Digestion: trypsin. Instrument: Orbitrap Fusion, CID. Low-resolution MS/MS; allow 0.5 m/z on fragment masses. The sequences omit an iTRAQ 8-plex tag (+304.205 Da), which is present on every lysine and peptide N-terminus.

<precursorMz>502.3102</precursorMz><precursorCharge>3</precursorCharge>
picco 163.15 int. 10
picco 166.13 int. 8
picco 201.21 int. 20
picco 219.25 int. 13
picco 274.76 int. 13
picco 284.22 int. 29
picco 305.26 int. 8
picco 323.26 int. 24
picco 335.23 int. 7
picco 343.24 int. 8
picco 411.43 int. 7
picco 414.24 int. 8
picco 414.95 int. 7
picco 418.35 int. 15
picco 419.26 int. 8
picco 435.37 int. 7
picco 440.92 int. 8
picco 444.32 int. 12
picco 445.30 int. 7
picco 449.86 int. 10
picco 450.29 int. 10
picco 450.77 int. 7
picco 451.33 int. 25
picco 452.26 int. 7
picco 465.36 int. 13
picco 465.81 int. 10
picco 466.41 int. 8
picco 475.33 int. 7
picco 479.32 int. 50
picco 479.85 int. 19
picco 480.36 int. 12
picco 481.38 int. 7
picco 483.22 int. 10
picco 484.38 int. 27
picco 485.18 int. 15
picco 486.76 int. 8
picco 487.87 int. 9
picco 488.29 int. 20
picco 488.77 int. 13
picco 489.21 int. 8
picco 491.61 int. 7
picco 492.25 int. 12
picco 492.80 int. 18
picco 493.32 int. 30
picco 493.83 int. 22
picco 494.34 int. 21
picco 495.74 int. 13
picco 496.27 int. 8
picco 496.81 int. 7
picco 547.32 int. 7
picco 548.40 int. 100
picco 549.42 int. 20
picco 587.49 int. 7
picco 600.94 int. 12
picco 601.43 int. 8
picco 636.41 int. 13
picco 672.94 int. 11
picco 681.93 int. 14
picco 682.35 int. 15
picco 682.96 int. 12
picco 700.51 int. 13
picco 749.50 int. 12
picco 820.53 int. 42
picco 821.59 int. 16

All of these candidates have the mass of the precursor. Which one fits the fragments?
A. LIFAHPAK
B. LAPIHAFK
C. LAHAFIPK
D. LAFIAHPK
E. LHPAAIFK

Result: D, LAFIAHPK.

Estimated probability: 99%
Marked peaks:
- y2 2+, 274.76
- y3 2+, 343.24
- b1, 418.35
- y5 2+, 435.37
- y1, 451.33
- y1 M+1, 452.26
- b6 2+, 479.32
- y2, 548.40
- y2 M+1, 549.42
- b3, 636.41
- b4, 749.50
- b5, 820.53
- b5 M+1, 821.59